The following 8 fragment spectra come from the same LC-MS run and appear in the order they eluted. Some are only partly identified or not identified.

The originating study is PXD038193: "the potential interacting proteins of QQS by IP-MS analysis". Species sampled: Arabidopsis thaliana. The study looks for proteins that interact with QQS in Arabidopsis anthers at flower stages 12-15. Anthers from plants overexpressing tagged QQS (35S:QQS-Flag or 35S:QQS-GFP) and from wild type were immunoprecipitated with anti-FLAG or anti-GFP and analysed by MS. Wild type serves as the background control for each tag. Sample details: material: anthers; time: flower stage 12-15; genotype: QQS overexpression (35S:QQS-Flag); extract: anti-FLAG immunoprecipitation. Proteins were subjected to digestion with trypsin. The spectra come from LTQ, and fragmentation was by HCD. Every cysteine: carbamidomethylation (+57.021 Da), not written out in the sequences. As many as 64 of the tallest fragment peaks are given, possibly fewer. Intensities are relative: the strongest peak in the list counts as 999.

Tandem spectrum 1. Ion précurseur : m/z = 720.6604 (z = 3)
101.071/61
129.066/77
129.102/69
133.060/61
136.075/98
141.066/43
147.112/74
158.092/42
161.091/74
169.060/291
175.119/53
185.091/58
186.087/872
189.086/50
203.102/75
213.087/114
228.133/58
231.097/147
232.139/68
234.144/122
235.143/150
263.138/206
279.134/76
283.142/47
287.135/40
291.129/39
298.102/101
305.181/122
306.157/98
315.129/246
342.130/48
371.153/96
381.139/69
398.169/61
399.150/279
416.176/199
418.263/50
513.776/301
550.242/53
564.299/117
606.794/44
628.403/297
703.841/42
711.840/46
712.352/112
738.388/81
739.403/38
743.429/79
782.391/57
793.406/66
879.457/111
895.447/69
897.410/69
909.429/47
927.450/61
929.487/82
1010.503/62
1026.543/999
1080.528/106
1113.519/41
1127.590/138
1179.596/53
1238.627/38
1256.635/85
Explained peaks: Q immonium 101.071 | y1-NH3 158.092 | a2 161.091 | y1 175.119 | b2 189.086 | y2 232.139 | y7 782.391 | y8 897.410 | y9 1010.503
Peptide call: TSTEEASNAMQLDGQDLHGR
Match confidence: strong, 85%
Alternatives: something else [very weak, 15%]
Bonds covered: 6 of 19; Observed mass: 2158.959 Da

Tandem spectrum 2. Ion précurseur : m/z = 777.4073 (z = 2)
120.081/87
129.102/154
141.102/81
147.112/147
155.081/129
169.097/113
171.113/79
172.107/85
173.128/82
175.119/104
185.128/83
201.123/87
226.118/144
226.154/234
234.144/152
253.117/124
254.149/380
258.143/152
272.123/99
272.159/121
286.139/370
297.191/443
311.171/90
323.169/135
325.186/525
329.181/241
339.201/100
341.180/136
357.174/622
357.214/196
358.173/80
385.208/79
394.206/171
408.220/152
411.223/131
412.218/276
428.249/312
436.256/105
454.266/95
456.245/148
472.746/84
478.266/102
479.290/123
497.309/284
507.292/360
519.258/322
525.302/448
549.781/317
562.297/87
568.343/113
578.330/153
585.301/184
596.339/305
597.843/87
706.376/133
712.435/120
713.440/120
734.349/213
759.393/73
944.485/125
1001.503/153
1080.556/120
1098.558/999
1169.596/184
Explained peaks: y1-H2O 129.102 | y1 147.112 | internal APG 226.118 | y2 234.144 | b3 272.123 | internal N[Deamidated]GI 286.139 | internal APGP 323.169 | internal GPIG 325.186 | internal IGGT 329.181 | internal GIAP 339.201 | internal N[Deamidated]GIA 357.174 | a4 357.214 | b4 385.208 | a5 428.249 | b5 456.245 | y10(2+) 472.746 | y5 519.258 | y12(2+) 549.781 | y13(2+) 585.301 | y8 734.349 | y10 944.485 | y11 1001.503 | y12-H2O 1080.556 | y12 1098.558 | y13 1169.596
Peptide call: VN[Deamidated]GIAPGPIGGTPGMSK
Match confidence: very strong, 98%
Alternatives: none in contention
Bonds covered: 9 of 16; Observed mass: 1552.800 Da

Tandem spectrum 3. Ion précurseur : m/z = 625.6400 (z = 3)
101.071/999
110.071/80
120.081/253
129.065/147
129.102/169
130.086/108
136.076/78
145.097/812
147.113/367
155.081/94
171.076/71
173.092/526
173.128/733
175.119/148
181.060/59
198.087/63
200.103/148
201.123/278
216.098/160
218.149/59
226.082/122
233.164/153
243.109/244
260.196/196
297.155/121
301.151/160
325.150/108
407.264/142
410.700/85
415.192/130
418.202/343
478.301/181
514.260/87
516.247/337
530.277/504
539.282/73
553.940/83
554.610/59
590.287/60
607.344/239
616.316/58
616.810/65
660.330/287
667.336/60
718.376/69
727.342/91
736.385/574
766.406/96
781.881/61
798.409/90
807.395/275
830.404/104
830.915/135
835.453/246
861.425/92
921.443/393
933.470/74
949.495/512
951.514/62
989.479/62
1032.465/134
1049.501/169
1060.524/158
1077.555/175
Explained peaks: H immonium 110.071 | Y immonium 136.076 | y1 175.119 | b2-H2O 198.087 | b2 216.098 | y3(2+) 243.109 | y14(3+) 553.940 | y5 727.342 | y13(2+) 781.881 | y14-CH4SO(2+) 798.409 | y14(2+) 830.404
Peptide call: TNPGVVSHNEILEM[Oxidation]YR
Match confidence: weak, 40%
Alternatives: something else [weak, 60%]
Observed mass: 1873.898 Da

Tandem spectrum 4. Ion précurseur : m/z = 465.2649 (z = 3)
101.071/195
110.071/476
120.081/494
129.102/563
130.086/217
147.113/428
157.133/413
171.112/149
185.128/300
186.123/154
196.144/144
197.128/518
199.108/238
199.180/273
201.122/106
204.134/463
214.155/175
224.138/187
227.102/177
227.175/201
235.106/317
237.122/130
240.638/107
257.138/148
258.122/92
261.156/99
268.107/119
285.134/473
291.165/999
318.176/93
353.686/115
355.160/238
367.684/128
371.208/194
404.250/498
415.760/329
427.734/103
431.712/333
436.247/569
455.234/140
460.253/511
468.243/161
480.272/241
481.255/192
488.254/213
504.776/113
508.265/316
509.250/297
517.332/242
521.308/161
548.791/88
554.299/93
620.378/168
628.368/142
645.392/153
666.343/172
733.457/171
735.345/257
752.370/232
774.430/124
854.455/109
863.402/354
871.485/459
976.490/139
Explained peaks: H immonium 110.071 | y1-H2O 129.102 | y1-NH3 130.086 | y1 147.113 | a2 157.133 | b2 185.128 | y2-H2O 186.123 | y2 204.134 | y3 318.176 | y4 455.234 | y10(2+) 548.791 | y5 554.299
Peptide call: IALSDINLVHNGK
Match confidence: very strong, 98%
Alternatives: none in contention
Bonds covered: 7 of 12; Observed mass: 1392.773 Da

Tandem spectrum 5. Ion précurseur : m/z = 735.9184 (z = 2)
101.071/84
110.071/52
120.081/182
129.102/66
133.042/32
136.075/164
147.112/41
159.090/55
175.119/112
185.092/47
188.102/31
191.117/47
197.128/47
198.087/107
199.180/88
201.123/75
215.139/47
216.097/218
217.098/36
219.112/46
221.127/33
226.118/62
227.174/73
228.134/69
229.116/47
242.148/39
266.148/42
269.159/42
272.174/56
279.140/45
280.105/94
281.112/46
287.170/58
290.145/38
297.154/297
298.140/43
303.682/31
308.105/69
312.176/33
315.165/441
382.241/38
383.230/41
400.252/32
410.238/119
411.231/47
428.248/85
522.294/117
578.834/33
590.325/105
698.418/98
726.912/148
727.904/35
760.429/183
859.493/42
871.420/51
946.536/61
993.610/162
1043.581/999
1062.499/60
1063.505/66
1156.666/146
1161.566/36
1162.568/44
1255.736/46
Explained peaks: a1 101.071 | y1 175.119 | internal PS 185.092 | a2 188.102 | b2-H2O 198.087 | internal LS 201.123 | b2 216.097 | internal GIG 228.134 | internal IGA 242.148 | a3 287.170 | b3-H2O 297.154 | b3-NH3 298.140 | b3 315.165 | a4 400.252 | b4-H2O 410.238 | b4 428.248 | y11(2+) 522.294 | y12(2+) 578.834 | y6 590.325 | precursor-H2O(2+) 726.912 | y8 760.429 | y9 859.493 | y10 946.536 | y11 1043.581 | y12 1156.666 | y13 1255.736
Peptide call: QSVLPSVGIGALSSR
Match confidence: very strong, 99%
Alternatives: none in contention
Bonds covered: 8 of 14; Observed mass: 1469.822 Da

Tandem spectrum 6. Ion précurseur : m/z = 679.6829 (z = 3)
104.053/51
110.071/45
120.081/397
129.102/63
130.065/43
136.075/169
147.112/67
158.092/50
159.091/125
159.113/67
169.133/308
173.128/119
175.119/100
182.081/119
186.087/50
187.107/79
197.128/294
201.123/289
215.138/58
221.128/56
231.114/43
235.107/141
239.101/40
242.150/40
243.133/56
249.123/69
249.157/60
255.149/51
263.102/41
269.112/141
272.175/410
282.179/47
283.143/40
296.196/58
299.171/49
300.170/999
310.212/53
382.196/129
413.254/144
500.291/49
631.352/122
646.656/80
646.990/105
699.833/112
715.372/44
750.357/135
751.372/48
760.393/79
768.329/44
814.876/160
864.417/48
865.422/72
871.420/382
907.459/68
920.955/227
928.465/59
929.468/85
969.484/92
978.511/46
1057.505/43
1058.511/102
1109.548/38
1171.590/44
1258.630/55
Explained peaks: F immonium 120.081 | y1-NH3 158.092 | a2 169.133 | y1 175.119 | b2 197.128 | b3 296.196 | internal NAI 299.171 | internal PVL 310.212 | y4-NH3 413.254 | y6 631.352 | y18(3+) 646.656 | y18(3+) isotope 646.990 | y13(2+) 699.833 | y14(2+) 750.357 | y7 760.393 | y15(2+) 814.876 | y16(2+) 871.420 | y8 907.459 | y17(2+) 920.955 | y18(2+) 969.484
Peptide call: VPVLETPEGSVFESNAIAR plus a sodium ion in place of a proton (+21.982 Da), site not determined
Match confidence: strong, 90%
Alternatives: none in contention
Protein match: Probable elongation factor 1-gamma 1 (At1g09640, O04487); Observed mass: 2036.027 Da

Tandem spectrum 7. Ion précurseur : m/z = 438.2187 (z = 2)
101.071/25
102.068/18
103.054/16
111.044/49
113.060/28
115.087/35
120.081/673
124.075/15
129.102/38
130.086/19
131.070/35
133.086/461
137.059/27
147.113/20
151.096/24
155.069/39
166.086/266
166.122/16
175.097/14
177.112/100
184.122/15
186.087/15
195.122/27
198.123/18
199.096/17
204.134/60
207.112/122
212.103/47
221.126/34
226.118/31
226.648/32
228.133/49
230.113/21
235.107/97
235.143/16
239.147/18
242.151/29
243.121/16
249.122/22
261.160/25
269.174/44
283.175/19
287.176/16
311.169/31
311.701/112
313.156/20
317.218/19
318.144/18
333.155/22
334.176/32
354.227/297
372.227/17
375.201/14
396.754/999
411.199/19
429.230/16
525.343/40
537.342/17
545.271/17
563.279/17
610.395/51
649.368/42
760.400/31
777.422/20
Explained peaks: no ion series assigned
Peptide call: unknown
Observed mass: 874.423 Da

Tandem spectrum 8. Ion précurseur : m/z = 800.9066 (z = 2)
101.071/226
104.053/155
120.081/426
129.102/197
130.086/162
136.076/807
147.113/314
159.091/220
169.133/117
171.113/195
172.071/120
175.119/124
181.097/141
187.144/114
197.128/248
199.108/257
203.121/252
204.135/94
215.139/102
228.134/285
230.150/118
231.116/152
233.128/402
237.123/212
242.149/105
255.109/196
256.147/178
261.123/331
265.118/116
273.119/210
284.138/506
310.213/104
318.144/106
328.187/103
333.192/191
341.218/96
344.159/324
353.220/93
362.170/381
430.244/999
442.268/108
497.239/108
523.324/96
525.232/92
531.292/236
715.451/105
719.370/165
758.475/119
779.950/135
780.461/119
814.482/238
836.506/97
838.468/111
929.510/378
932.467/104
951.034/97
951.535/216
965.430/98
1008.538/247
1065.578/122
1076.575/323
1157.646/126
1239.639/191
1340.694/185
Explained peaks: F immonium 120.081 | y1-H2O 129.102 | y1-NH3 130.086 | Y immonium 136.076 | y1 147.113 | W immonium 159.091 | internal GL 171.113 | internal PT-H2O 181.097 | internal LT-CO 187.144 | internal LT-H2O 197.128 | internal PT 199.108 | internal LT 215.139 | a2 233.128 | internal TY-CO 237.123 | internal PW-CO 256.147 | b2 261.123 | internal TY 265.118 | internal PW 284.138 | y2 333.192 | b3-H2O 344.159 | b3 362.170 | y3 430.244 | a4 497.239 | b4 525.232 | y4 531.292 | y12(2+) 719.370 | y7 814.482 | y8 929.510 | y9 1076.575 | y10 1239.639 | y11 1340.694
Peptide call: YPTYFN[Deamidated]GLLTPWK
Match confidence: very strong, 99%
Alternatives: none in contention
Bonds covered: 10 of 12; Protein match: AT2G34560 protein (CCP1, B9DGC0); Observed mass: 1599.799 Da